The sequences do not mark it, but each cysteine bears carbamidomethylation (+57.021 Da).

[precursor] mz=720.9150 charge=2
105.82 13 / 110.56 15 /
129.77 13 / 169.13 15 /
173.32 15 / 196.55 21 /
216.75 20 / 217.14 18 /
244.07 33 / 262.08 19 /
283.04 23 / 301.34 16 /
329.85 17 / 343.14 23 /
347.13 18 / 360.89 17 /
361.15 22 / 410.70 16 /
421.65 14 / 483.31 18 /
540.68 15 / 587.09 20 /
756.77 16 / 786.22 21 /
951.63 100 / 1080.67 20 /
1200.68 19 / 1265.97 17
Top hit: CTVEPVAGLLLLR - 90%
Mods: only the fixed ones; Chemical formula: C64H113N17O18S; Calculated monoisotopic mass: 1439.8170 Da; Error: -1.1 ppm; Matched intensity: 37%; Cleavages seen: 3 of 12; From protein: Desmoplakin (DSP, A0A671Y523); Residues: 2032-2044
Annotation: 244.07 is b2-H2O | 262.08 is b2 | 343.14 is b3-H2O | 361.15 is b3 | 951.63 is y9 | 1080.67 is y10

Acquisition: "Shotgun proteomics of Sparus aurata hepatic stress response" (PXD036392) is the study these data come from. The sample comes from Sparus aurata. Conditions of this sample: material: liver; trial: net handling; time: 45 days. The enzyme used for digestion was trypsin. The instrument was Q Exactive.